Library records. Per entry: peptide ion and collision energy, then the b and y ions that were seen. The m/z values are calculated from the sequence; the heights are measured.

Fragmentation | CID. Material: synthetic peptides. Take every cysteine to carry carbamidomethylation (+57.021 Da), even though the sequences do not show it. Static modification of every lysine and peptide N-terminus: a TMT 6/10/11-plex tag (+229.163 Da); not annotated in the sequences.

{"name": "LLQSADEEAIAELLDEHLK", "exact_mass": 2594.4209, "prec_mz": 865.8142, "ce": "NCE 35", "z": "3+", "Mz": [1110.583,1186.615,376.276,489.360,626.419,1054.042,983.572,755.461,1096.656,1299.699,584.397,742.466,1296.736,548.832,870.488,1115.578,1225.699,648.872,857.493,1499.779,986.536,1840.974,313.713,1370.736,456.338,1970.017,671.429,343.254,492.290,705.414,1612.863,378.234,613.353,805.454,435.748,1127.094,1006.523,1725.947,963.007,1409.820,927.488,1070.552,740.932,869.975,1480.857], "abundance": [100.00,91.69,86.92,85.76,85.76,84.53,80.99,55.96,48.81,46.42,42.88,39.30,38.11,33.34,33.34,30.96,30.96,28.58,28.58,26.19,23.81,20.25,17.86,17.86,15.48,15.48,13.10,11.90,11.90,11.90,11.90,10.72,9.53,9.53,8.34,8.34,7.14,7.14,5.95,5.95,4.76,4.76,2.38,2.38,2.38], "annotation": ["b18^2+","b9","y1","y2","y3","b17^2+","y6","y4","y7","b10","b3","b5","y9","y7^2+","y5","b8","y8","y9^2+","b6","b12","b7","b15","y3^2+","b11","b2","b16","b4","b1","y6^2+","y10^2+","b13","y4^2+","y8^2+","y12^2+","y5^2+","y18^2+","y16^2+","b14","y15^2+","y10","y14^2+","y17^2+","y11^2+","y13^2+","y11"]}

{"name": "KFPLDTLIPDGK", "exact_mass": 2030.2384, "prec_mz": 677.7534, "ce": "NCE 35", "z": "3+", "Mz": [645.377,693.942,433.297,972.593,323.192,758.461,799.982,548.324,1386.876,472.820,649.382,1273.792,587.428,734.497,871.545], "abundance": [100.00,77.29,28.42,10.23,9.09,9.09,7.95,5.68,4.54,2.27,2.27,2.27,1.14,1.14,1.14], "annotation": ["y4","b8^2+","y2","y7","y4^2+","y5","b10^2+","y3","b8","b4^2+","y10^2+","b7","b1","b2","y6"]}

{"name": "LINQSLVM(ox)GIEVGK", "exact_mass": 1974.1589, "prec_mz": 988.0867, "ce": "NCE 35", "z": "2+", "Mz": [898.556,831.514,997.624,433.297,532.366,661.408,785.472,698.440,978.549,456.338,570.381,1443.808,1077.618,1277.734,343.254,1144.660,1314.765,1519.835,1542.876,376.276,1190.702,1632.919,774.492,1201.681,1405.792,1599.898,760.421,816.963,639.370], "abundance": [100.00,86.04,81.74,73.10,67.72,62.35,53.76,50.54,46.24,43.02,39.79,39.79,37.65,34.40,31.18,31.18,30.10,30.10,29.03,22.58,21.51,17.20,13.98,9.68,9.68,8.60,2.15,2.15,1.07], "annotation": ["b6","y6","b7","y2","y3","y4","b5","b4","y7","b2","b3","b11","y8","y10","b1","b8","b10","y12","b12","y1","y9","y13","y5","b9","y11","b13","y12^2+","y13^2+","y10^2+"]}

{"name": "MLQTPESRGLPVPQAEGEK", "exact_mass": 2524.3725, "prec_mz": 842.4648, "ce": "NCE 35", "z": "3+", "Mz": [987.531,1183.652,911.997,376.276,769.932,562.340,762.419,1075.559,1083.092,602.353,929.496,671.871,982.527,703.401,474.295,800.454,962.521,494.269,818.458,586.818,361.211,882.487,1026.550,918.006,1342.735,1538.856,720.398,798.949,677.382,1011.038,1016.528,1353.758,505.318,543.803,592.330,1509.859,615.329,890.478,346.195,648.872,1086.599,863.470,1172.630,1229.651,445.743,1296.736,1439.788], "abundance": [100.00,87.06,83.35,61.13,61.13,46.29,46.29,46.29,46.29,44.43,44.43,42.60,42.60,40.75,38.89,35.18,35.18,25.93,25.93,22.22,20.37,20.37,20.37,18.52,18.52,18.52,16.66,14.82,12.96,12.96,12.96,12.96,11.11,11.11,11.11,11.11,9.26,9.26,7.41,7.41,7.41,5.55,5.55,5.55,3.70,1.85,1.85], "annotation": ["y7","y9","y15^2+","y1","b12^2+","y3","y5","b18^2+","y18^2+","b3","b6","b10^2+","b16^2+","b4","b2","b5","y16^2+","y7^2+","b13^2+","b8^2+","b1","b14^2+","y17^2+","b15^2+","b10","b12","b11^2+","y13^2+","y11^2+","b17^2+","b7","y11","y2","y8^2+","y9^2+","y12","b9^2+","y6","y4^2+","y10^2+","y8","y14^2+","b8","b9","y6^2+","y10","b11"]}

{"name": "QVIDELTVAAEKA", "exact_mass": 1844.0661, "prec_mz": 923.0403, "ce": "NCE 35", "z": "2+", "Mz": [685.408,878.516,1160.672,718.430,814.451,647.393,1275.699,457.297,447.313,358.229,817.498,1031.630,1388.783,570.381,1198.688,1028.583,1487.852,576.355,1398.768,1269.725,1127.651,927.535,694.895,459.777,744.430,516.319], "abundance": [100.00,95.02,66.02,64.01,52.98,37.99,35.01,34.01,33.01,32.01,28.00,27.00,25.00,23.00,23.00,22.00,18.99,18.01,13.00,12.00,10.00,7.00,4.00,3.00,2.00,1.00], "annotation": ["b4","b12^2+","y9","y5","b5","y4","y10","b2","y2","b1","y6","y8","y11","b3","b9","b7","y12","y3","b11","b10","b8","b6","y11^2+","y7^2+","y12^2+","y8^2+"]}